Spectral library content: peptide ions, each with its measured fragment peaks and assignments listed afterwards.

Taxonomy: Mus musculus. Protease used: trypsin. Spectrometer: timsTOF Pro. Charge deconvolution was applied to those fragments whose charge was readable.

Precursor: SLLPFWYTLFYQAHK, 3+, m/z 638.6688
(211.145 49)
(245.127 102)
(314.207 46) [b3]
(322.154 83)
(329.182 64)
(358.212 49) [int LPF]
(431.207 254) [int PFW]
(454.230 71)
(466.237 109) [y4-NH3]
(500.277 63)
(502.256 57)
(507.274 47)
(516.295 57)
(534.239 45)
(553.298 45)
(566.274 99)
(571.308 150)
(588.335 50)
(594.267 205) [int PFWY]
(623.317 48)
(646.329 360) [y5]
(653.322 57)
(677.305 176)
(684.391 141)
(687.376 57)
(694.342 46)
(695.318 65) [int PFWYT]
(709.369 46)
(729.376 64)
(767.428 147)
(780.403 108)
(785.438 134)
(790.390 145)
(793.397 579) [y6]
(808.402 89) [int PFWYTL]
(810.407 77)
(828.450 58)
(881.469 304)
(899.482 277)
(906.481 301) [y7]
(956.474 52)
(965.519 147)
(1007.529 294) [y8]
(1012.565 220)
(1053.585 72)
(1165.615 88)
(1170.590 280) [y9]
(1170.613 87)
(1260.642 64)
(1275.659 229)
(1276.772 146)
(1277.700 188)
(1278.651 87)
(1278.751 70)
(1279.610 49)
(1356.654 56)
(1357.664 174)
(1472.697 63)
(1503.740 156) [y11]
(1577.813 51)
(1600.792 999) [y12]
(1713.873 271) [y13]
(1713.894 57)
(2506.307 55)
Certainty: 99%

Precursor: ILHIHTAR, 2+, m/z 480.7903
(211.118 16)
(223.155 51) [int LH-CO]
(234.123 32) [y4-NH3++]
(246.154 10) [y2]
(251.149 60) [int LH]
(288.202 12)
(328.159 13)
(329.193 13) [y3-H2O]
(334.189 14)
(346.222 24) [b3-H2O]
(347.203 90) [y3]
(358.700 17) [y6-H2O++]
(364.234 199) [b3]
(370.197 25)
(380.193 12)
(392.228 19)
(405.223 13)
(406.206 12)
(416.220 12)
(431.212 15)
(440.236 18)
(449.224 22)
(466.251 42) [y4-H2O]
(467.236 114) [y4-NH3]
(477.318 31) [b4]
(484.261 704) [y4]
(490.258 15)
(537.308 25)
(562.308 18)
(577.337 14)
(579.332 36) [y5-H2O]
(580.319 52) [y5-NH3]
(597.345 785) [y5]
(602.358 15)
(607.325 16)
(627.370 11)
(659.343 30)
(692.387 12)
(713.443 14)
(716.395 13) [y6-H2O]
(717.379 93) [y6-NH3]
(734.405 999) [y6]
(772.446 15)
(830.462 11) [y7-NH3]
(847.489 239) [y7]
(857.470 14)
(887.463 13)
(896.518 15)
(960.578 102) [p]
(1104.626 22)
Certainty: 99%

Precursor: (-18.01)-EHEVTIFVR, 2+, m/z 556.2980
(221.103 74) [a2]
(221.129 218)
(249.097 275) [b2]
(249.122 34)
(274.118 49)
(288.201 42)
(312.141 71)
(335.191 94)
(336.156 48)
(350.145 62) [a3]
(378.139 513) [b3]
(396.223 47)
(404.227 81) [y3-NH3]
(414.177 97)
(418.264 42)
(421.254 208) [y3]
(432.188 36)
(434.266 36)
(449.215 46) [a4]
(477.209 146) [b4]
(486.204 34)
(495.293 52)
(521.291 163)
(527.297 47)
(534.340 178) [y4]
(538.274 54)
(548.293 89)
(560.245 212) [b5-H2O]
(578.256 103) [b5]
(592.329 499)
(614.295 35)
(632.305 41)
(632.692 38)
(635.387 999) [y5]
(673.329 46) [b6-H2O]
(684.367 38)
(701.318 38)
(717.424 124) [y6-NH3]
(734.454 655) [y6]
(741.359 231)
(747.449 44)
(761.382 43)
(831.467 176)
(845.488 163) [y7-H2O]
(851.473 38)
(854.450 54)
(863.495 627) [y7]
(865.440 905)
(869.436 40)
(894.478 40)
(941.475 147)
(944.549 72)
(994.498 45)
(1000.551 117) [y8]
(1004.484 48)
(1010.533 65)
(1015.586 114)
(1032.531 48)
(1068.439 34)
(1093.574 236)
(1096.543 45)
(1111.588 749) [p]
(1521.830 34)
(1555.809 253)
Certainty: 90%